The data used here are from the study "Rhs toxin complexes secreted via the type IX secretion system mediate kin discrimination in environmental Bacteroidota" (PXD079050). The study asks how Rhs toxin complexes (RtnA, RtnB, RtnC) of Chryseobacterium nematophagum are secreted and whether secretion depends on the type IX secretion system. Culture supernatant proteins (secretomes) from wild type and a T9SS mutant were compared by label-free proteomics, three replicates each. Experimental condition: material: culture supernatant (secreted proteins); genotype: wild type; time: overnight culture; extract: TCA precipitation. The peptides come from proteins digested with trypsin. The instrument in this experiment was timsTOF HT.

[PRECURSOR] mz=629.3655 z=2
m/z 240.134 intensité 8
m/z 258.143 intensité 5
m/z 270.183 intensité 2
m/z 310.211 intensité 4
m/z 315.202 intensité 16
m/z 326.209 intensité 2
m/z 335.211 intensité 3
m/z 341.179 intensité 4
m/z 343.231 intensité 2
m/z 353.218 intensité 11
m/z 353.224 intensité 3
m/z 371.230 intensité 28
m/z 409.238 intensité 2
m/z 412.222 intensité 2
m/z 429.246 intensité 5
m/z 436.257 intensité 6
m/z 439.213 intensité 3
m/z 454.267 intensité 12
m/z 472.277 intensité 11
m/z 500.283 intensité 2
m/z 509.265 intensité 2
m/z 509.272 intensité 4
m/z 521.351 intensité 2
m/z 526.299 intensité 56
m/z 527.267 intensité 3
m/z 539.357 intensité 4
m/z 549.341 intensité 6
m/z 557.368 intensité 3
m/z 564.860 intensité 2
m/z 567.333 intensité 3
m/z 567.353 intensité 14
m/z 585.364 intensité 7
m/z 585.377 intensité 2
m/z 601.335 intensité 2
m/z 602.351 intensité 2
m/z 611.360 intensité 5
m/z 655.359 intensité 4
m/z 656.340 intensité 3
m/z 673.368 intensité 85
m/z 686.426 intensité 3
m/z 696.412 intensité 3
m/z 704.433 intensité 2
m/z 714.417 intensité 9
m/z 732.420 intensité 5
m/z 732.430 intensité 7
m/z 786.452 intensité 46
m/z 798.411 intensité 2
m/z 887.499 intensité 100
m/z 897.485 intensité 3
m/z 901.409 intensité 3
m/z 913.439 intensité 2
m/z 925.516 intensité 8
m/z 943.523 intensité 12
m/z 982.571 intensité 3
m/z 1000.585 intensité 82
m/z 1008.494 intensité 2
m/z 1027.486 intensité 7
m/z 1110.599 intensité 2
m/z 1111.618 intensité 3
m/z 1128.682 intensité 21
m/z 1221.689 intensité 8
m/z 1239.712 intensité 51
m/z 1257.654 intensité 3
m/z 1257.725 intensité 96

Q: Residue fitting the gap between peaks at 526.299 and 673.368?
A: The observed gap, 147.069, agrees with the residue mass of phenylalanine (F), 147.068.

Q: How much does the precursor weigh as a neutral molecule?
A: 1256.716 Da, i.e. (m/z − 1.00728) × 2.

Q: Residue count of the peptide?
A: Number of residues: 11.

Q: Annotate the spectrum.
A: 315.202 is y3 +PAK, 429.246 is y4 +N, 526.299 is y5 +P, 673.368 is y6 +F, 786.452 is y7 +I, 887.499 is y8 +T, 1000.585 is y9 +L, 1128.682 is y10 +K, 258.143 is b2 +EK, 371.230 is b3 +L, 472.277 is b4 +T, 585.364 is b5 +I, 732.430 is b6 +F, 943.523 is b8 +PN, 1111.618 is b10 +PA, 412.222 is y4-NH3, 509.272 is y5-NH3, 656.340 is y6-NH3, 982.571 is y9-H2O, 240.134 is b2-H2O, 353.218 is b3-H2O, 454.267 is b4-H2O, 567.353 is b5-H2O, 714.417 is b6-H2O, 925.516 is b8-H2O, 343.231 is a3, 557.368 is a5, 704.433 is a6, 1257.725 is precursor

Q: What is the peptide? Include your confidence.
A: EKLTIFPNPAK
Estimated probability: 0.99
Close rivals: none

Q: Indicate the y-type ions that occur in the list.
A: y3, y4, y5, y6, y7, y8, y9 and y10.

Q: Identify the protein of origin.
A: T9SS C-terminal target domain-containing protein (D1632_09290, A0A3M7LDS2), residues 464 to 474; it is shared, with other genes numbering 1.

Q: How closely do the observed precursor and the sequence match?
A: The error is +2.8 ppm, given a calculated m/z of 629.3637.

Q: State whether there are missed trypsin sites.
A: 1 missed: after K2.